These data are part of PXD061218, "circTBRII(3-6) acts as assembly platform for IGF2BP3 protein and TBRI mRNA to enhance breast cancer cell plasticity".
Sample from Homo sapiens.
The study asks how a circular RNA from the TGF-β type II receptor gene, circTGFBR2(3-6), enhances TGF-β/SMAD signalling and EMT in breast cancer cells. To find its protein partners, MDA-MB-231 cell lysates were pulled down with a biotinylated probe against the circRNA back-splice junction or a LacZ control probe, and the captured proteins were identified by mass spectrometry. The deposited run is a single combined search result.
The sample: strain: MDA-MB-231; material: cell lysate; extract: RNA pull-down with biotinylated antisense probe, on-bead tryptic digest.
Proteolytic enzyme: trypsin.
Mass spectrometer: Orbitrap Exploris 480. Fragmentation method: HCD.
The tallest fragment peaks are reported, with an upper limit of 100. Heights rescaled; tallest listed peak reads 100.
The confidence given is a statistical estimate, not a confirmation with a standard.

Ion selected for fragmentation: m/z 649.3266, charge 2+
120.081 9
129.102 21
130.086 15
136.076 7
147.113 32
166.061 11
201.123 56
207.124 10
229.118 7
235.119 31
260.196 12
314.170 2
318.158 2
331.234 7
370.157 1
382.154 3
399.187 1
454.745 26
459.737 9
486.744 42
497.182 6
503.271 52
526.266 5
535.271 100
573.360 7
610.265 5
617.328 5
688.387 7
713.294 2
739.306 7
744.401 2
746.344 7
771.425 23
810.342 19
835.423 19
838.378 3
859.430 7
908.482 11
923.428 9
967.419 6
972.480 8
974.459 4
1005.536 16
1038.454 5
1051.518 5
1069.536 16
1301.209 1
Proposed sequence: MHSLDEPLDLK (0.90)
PTMs: none | Chemical formula: C56H92N14O19S | Calculated monoisotopic mass: 1296.6384 Da | Matched intensity: 17% | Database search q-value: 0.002 | Source protein: Zinc finger protein GLIS2 (GLIS2, Q9BZE0) | Location: 1-11 | Measured neutral mass: 1296.639 Da
Identified fragments: y1-18 129.102 | y1-17 130.086 | y1 147.113 | y2 260.196 | b6 713.294 | b7 810.342 | b8 923.428 | b9 1038.454